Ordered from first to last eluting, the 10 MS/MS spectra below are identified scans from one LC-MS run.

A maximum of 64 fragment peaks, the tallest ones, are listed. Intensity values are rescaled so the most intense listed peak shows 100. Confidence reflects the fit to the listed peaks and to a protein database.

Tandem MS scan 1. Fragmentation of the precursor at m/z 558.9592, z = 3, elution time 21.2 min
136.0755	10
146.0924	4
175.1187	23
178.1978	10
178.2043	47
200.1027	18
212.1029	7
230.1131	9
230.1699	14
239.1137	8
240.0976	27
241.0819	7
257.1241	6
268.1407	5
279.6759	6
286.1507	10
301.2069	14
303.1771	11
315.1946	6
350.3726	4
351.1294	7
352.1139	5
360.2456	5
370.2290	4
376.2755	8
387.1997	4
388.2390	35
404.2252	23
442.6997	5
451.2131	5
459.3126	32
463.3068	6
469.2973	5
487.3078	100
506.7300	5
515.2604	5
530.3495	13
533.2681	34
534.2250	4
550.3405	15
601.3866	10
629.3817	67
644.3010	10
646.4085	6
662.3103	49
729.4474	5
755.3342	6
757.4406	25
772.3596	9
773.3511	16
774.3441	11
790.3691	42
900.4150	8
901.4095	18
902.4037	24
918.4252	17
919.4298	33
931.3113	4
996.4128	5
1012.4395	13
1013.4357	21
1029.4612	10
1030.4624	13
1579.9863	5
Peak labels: 175.1187 y1+, 303.1771 y2+, 404.2252 y3+, 533.2681 y4+, 662.3103 y5+, 790.3691 y6+, 918.4252 y7+, 301.2069 b1+, 388.2390 b2+, 487.3078 b3+, 629.3817 b5+, 757.4406 b6+, 286.1507 y2-NH3+, 387.1997 y3-NH3+, 515.2604 y4-H2O+, 644.3010 y5-H2O+, 772.3596 y6-H2O+, 900.4150 y7-H2O+, 1029.4612 y8-NH3+, 370.2290 b2-H2O+, 469.2973 b3-H2O+, 360.2456 a2+, 459.3126 a3+, 601.3866 a5+, 729.4474 a6+, 200.1027 int(AQ), 212.1029 int(TQ-H2O), 230.1131 int(TQ), 257.1241 int(QQ), 230.1699 tag ion
ID: [TMT6plex]-ASVAAQQQEETQR
P(correct): 99%
Other candidates: none in contention

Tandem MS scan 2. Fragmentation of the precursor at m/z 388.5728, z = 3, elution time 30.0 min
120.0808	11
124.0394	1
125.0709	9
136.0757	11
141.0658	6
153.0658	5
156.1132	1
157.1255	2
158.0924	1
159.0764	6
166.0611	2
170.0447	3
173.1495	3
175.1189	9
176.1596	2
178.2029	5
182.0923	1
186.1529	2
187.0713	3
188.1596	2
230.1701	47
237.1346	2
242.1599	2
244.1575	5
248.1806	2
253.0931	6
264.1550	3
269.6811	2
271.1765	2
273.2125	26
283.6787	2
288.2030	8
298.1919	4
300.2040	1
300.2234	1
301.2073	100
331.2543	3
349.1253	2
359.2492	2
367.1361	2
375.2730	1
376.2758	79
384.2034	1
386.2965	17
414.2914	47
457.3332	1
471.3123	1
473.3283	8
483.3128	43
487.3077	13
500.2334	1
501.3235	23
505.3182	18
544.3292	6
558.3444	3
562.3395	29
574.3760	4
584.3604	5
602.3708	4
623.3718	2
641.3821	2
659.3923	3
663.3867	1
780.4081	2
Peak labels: 376.2758 y1+, 505.3182 y2+, 562.3395 y3+, 663.3867 y4+, 301.2073 b1+, 414.2914 b2+, 501.3235 b3+, 602.3708 b4+, 659.3923 b5+, 359.2492 y1-NH3+, 487.3077 y2-H2O+, 244.1575 y2-H2O++, 544.3292 y3-H2O+, 483.3128 b3-H2O+, 584.3604 b4-H2O+, 641.3821 b5-H2O+, 273.2125 a1+, 386.2965 a2+, 473.3283 a3+, 574.3760 a4+, 141.0658 int(TG-H2O), 159.0764 int(TG), 187.0713 int(GE), 230.1701 tag ion
ID: [TMT6plex]-ALSTGEK[TMT6plex]
P(correct): 99%
Other candidates: none in contention

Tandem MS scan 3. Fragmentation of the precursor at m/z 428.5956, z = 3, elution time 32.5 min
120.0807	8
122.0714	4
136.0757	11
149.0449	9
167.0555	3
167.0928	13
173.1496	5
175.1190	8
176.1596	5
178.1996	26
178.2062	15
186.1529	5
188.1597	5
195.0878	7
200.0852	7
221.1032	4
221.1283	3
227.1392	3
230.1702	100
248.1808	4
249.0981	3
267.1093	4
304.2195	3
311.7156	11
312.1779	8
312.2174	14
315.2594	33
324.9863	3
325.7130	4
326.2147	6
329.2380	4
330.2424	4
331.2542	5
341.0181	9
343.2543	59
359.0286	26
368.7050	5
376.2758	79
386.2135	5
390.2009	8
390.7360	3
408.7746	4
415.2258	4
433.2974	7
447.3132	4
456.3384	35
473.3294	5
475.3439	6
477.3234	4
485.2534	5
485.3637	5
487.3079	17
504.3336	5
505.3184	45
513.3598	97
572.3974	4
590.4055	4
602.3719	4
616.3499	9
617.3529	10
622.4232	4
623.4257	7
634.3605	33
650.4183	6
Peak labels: 376.2758 y1+, 505.3184 y2+, 634.3605 y3+, 386.2135 y4++, 343.2543 b1+, 456.3384 b2+, 513.3598 b3+, 650.4183 b4+, 325.7130 b4++, 487.3079 y2-H2O+, 616.3499 y3-H2O+, 315.2594 a1+, 485.3637 a3+, 622.4232 a4+, 167.0928 int(GH-CO), 195.0878 int(GH), 249.0981 int(HE-H2O), 267.1093 int(HE), 230.1702 tag ion
ID: [TMT6plex]-LIGHEEK[TMT6plex]
P(correct): 99%
Other candidates: none in contention

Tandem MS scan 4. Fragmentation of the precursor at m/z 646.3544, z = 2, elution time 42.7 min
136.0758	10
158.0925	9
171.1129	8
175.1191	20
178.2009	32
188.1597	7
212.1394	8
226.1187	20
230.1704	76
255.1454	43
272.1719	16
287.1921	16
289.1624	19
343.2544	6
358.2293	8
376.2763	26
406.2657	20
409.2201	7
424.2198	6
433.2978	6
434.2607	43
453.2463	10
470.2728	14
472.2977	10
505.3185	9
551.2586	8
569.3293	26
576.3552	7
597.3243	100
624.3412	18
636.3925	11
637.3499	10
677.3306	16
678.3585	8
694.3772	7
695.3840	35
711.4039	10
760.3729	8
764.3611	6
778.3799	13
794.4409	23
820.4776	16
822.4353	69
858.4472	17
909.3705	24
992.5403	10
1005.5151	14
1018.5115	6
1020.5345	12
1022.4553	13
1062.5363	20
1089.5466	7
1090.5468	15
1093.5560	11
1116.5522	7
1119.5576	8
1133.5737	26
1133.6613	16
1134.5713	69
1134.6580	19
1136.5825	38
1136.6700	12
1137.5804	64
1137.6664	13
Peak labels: 175.1191 y1+, 272.1719 y2+, 470.2728 y4+, 695.3840 y6+, 858.4472 y7+, 1005.5151 y8+, 287.1921 b1+, 434.2607 b2+, 597.3243 b3+, 694.3772 b4+, 822.4353 b5+, 1020.5345 b7+, 158.0925 y1-NH3+, 255.1454 y2-NH3+, 453.2463 y4-NH3+, 678.3585 y6-NH3+, 406.2657 a2+, 569.3293 a3+, 794.4409 a5+, 992.5403 a7+, 637.3499 prec-H2O++, 424.2198 int(PQPT), 136.0758 imm Y, 230.1704 tag ion
ID: [TMT6plex]-GFYPQPTPR
P(correct): 99%
Other candidates: none in contention

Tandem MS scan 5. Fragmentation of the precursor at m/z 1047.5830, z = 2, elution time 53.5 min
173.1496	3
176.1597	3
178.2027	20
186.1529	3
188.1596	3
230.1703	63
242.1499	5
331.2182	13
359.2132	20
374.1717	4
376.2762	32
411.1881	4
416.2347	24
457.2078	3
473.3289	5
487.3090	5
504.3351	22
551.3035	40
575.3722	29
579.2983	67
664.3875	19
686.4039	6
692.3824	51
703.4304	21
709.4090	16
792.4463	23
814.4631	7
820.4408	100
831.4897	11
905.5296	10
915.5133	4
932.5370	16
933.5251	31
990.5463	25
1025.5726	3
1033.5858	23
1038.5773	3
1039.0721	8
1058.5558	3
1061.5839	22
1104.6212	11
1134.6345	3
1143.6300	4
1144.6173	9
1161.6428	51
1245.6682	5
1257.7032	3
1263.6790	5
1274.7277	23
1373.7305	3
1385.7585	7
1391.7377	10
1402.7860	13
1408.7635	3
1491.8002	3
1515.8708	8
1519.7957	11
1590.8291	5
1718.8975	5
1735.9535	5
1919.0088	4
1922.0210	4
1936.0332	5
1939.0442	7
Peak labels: 376.2762 y1+, 504.3351 y2+, 575.3722 y3+, 703.4304 y4+, 831.4897 y5+, 932.5370 y6+, 1033.5858 y7+, 1104.6212 y8+, 1161.6428 y9+, 1274.7277 y10+, 1402.7860 y11+, 1515.8708 y12+, 1735.9535 y14+, 359.2132 b1+, 416.2347 b2+, 579.2983 b3+, 692.3824 b4+, 820.4408 b5+, 933.5251 b6+, 990.5463 b7+, 1061.5839 b8+, 1263.6790 b10+, 1391.7377 b11+, 1519.7957 b12+, 1590.8291 b13+, 1718.8975 b14+, 487.3090 y2-NH3+, 686.4039 y4-NH3+, 814.4631 y5-NH3+, 1143.6300 y9-H2O+, 1257.7032 y10-NH3+, 1385.7585 y11-NH3+, 915.5133 b6-H2O+, 1144.6173 b9-H2O+, 1245.6682 b10-H2O+, 1373.7305 b11-H2O+, 331.2182 a1+, 551.3035 a3+, 664.3875 a4+, 792.4463 a5+, 905.5296 a6+, 1491.8002 a12+, 1038.5773 prec-H2O++, 1039.0721 prec-NH3++, 242.1499 int(LQ), 230.1703 tag ion
ID: [TMT6plex]-EGYLQIGATTQQAQK[TMT6plex]
P(correct): 99%
Other candidates: none in contention

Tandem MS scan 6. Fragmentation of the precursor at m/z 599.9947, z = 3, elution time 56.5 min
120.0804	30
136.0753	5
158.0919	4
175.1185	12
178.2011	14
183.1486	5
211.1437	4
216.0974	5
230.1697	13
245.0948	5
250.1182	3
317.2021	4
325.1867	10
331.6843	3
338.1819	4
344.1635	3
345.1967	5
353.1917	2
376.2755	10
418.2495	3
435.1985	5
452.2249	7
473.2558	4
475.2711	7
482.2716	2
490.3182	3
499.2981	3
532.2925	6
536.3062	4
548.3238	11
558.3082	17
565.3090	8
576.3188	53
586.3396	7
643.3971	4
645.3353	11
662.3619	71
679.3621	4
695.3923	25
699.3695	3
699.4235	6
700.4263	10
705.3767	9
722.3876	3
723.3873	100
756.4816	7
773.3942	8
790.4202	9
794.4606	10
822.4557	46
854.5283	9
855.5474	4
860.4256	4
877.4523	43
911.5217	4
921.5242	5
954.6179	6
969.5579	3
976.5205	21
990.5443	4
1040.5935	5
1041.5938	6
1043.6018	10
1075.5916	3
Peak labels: 175.1185 y1+, 338.1819 y2+, 452.2249 y3+, 565.3090 y4+, 662.3619 y5+, 331.6843 y5++, 790.4202 y6+, 877.4523 y7+, 976.5205 y8+, 1075.5916 y9+, 317.2021 b1+, 418.2495 b2+, 475.2711 b3+, 576.3188 b4+, 723.3873 b5+, 822.4557 b6+, 921.5242 b7+, 158.0919 y1-NH3+, 435.1985 y3-NH3+, 645.3353 y5-NH3+, 773.3942 y6-NH3+, 860.4256 y7-NH3+, 558.3082 b4-H2O+, 705.3767 b5-H2O+, 990.5443 b8-H2O+, 548.3238 a4+, 695.3923 a5+, 794.4606 a6+, 183.1486 int(PL-CO), 211.1437 int(PL), 216.0974 int(SQ), 325.1867 int(PLN), 120.0804 imm F, 136.0753 imm Y, 230.1697 tag ion
ID: [TMT6plex]-STGTFVVSQPLNYR
P(correct): 99%
Other candidates: none in contention

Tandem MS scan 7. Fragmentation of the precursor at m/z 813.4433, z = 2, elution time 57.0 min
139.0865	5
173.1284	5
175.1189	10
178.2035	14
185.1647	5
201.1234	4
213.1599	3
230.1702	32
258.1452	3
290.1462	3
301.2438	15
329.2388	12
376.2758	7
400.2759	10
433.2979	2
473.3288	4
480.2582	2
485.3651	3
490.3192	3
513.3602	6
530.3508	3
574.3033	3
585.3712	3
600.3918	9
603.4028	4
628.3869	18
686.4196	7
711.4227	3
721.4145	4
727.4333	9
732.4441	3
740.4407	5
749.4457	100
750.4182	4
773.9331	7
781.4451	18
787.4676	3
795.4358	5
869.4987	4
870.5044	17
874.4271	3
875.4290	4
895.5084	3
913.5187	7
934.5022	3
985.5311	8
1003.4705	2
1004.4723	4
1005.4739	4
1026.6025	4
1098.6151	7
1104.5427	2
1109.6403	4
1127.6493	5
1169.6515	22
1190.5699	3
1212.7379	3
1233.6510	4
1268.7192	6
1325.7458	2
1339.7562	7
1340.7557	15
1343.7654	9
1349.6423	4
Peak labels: 175.1189 y1+, 750.4182 y6+, 329.2388 b1+, 400.2759 b2+, 513.3602 b3+, 628.3869 b4+, 585.3712 y5-CH4SO+, 686.4196 y6-CH4SO+, 787.4676 y7-CH4SO+, 934.5022 y8-CH4SO+, 1233.6510 y11-CH4SO+, 711.4227 b5-CH4SO+, 913.5187 b7-CH4SO+, 1026.6025 b8-CH4SO+, 1127.6493 b9-CH4SO+, 301.2438 a1+, 485.3651 a3+, 600.3918 a4+, 781.4451 prec-CH4SO++, 230.1702 tag ion
ID: [TMT6plex]-VALDM[Oxidation]TTLTIM[Oxidation]R
P(correct): 99%
Other candidates: none in contention

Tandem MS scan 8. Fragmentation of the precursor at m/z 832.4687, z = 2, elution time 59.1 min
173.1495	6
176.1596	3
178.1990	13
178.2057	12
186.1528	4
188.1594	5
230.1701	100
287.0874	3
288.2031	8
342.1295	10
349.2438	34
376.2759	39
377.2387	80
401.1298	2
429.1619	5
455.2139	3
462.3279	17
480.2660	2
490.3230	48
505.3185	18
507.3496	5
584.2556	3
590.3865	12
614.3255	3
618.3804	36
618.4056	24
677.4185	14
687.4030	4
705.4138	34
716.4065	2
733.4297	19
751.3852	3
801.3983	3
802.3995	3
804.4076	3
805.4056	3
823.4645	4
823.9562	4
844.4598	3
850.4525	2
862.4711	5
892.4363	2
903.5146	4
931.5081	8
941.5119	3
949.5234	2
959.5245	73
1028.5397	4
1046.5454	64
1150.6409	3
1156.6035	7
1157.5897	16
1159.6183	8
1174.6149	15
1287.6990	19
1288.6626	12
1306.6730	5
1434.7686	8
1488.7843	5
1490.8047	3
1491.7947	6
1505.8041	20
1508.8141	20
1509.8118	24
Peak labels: 376.2759 y1+, 505.3185 y2+, 618.4056 y3+, 733.4297 y4+, 862.4711 y5+, 959.5245 y6+, 480.2660 y6++, 1174.6149 y8+, 1287.6990 y9+, 377.2387 b1+, 490.3230 b2+, 618.3804 b3+, 705.4138 b4+, 931.5081 b6+, 1046.5454 b7+, 1159.6183 b8+, 1288.6626 b9+, 716.4065 y4-NH3+, 844.4598 y5-H2O+, 941.5119 y6-H2O+, 1156.6035 y8-H2O+, 1157.5897 y8-NH3+, 687.4030 b4-H2O+, 349.2438 a1+, 462.3279 a2+, 590.3865 a3+, 677.4185 a4+, 903.5146 a6+, 823.4645 prec-H2O++, 823.9562 prec-NH3++, 342.1295 int(PED), 429.1619 int(SPED), 455.2139 int(PEDL), 584.2556 int(PEDLE), 230.1701 tag ion
ID: [TMT6plex]-FIQSPEDLEK[TMT6plex]
P(correct): 99%
Other candidates: none in contention

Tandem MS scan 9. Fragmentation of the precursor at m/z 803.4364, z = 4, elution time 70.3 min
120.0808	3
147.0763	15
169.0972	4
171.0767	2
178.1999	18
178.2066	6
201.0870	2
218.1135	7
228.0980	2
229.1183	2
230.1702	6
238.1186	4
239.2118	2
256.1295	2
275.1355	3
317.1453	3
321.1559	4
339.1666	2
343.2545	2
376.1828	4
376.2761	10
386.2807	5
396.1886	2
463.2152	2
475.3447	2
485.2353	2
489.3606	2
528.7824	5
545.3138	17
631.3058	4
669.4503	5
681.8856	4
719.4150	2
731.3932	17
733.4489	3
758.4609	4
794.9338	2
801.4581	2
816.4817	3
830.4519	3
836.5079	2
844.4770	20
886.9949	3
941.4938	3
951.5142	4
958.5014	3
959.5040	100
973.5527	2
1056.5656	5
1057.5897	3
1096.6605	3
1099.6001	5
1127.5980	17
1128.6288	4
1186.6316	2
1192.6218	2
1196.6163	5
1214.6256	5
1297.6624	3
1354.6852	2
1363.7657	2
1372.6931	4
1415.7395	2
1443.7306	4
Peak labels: 376.2761 y1+, 733.4489 y4+, 1196.6163 y8+, 836.5079 b6+, 1096.6605 b8+, 681.8856 b10++, 794.9338 b12++, 830.4519 b13++, 886.9949 b14++, 951.5142 b15++, 669.4503 y4-CH4SO+, 816.4817 y5-H2O+, 120.0808 imm F, 230.1702 tag ion
ID: [TMT6plex]-EPIPAVLFHEPEAIELC[Carbamidomethyl]TTTPLM[Oxidation]K[TMT6plex]
P(correct): 90%
Other candidates: none in contention

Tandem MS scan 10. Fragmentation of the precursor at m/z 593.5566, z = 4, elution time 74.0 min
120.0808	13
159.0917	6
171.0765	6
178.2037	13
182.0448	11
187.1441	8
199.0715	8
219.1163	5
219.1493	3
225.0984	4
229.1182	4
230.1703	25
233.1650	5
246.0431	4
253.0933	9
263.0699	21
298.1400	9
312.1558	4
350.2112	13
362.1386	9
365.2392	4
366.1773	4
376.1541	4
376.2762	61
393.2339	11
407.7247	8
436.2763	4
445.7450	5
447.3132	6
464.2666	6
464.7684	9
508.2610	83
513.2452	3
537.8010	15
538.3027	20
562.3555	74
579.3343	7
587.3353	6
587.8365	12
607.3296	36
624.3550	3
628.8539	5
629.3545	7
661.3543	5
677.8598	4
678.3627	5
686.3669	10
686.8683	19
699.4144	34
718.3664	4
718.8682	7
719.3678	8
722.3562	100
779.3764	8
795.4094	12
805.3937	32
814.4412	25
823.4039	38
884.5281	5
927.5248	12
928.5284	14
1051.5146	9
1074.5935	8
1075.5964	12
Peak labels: 376.2762 y1+, 562.3555 y2+, 699.4144 y3+, 350.2112 y3++, 814.4412 y4+, 407.7247 y4++, 927.5248 y5+, 464.2666 y5++, 1074.5935 y6+, 537.8010 y6++, 587.3353 y7++, 718.3664 y9++, 393.2339 b1+, 508.2610 b2+, 607.3296 b3+, 722.3562 b4+, 823.4039 b5+, 1051.5146 b7+, 686.3669 y9-CH4SO++, 805.3937 b5-H2O+, 365.2392 a1+, 579.3343 a3+, 795.4094 a5+, 225.0984 int(DH-CO), 229.1182 int(LD), 253.0933 int(DH), 263.0699 int(DM[Oxidation]), 362.1386 int(DM[Oxidation]V), 366.1773 int(LDH), 376.1541 int(LDM[Oxidation]), 513.2452 int(FLDH), 120.0808 imm F, 159.0917 imm W, 230.1703 tag ion, 538.3027 y6++ iso1, 928.5284 y5+ iso1
ID: [TMT6plex]-YDVDTLDM[Oxidation]VFLDHWK[TMT6plex]
P(correct): 99%
Other candidates: none in contention

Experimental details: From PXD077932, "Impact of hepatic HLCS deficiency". The sample is from Mus musculus. Liver lysed in 8 M urea/TEAB, digested with LysC and trypsin, TMT 10-plex labelled, basic pH reverse-phase fractionation into 24 fractions, each run 2 h on Easy nLC 1200 with Orbitrap Fusion Lumos, HCD MS2. Sample conditions: run type: fraction series; material: liver; genotype: Hlcs floxed; time: 24 h fasted; tmt mix: eGFP-injected control and iCre-injected Hlcs liver knockout; fraction: 4. Protease used: trypsin. The fragmentation method was HCD, and the measurements were made on Orbitrap Fusion Lumos.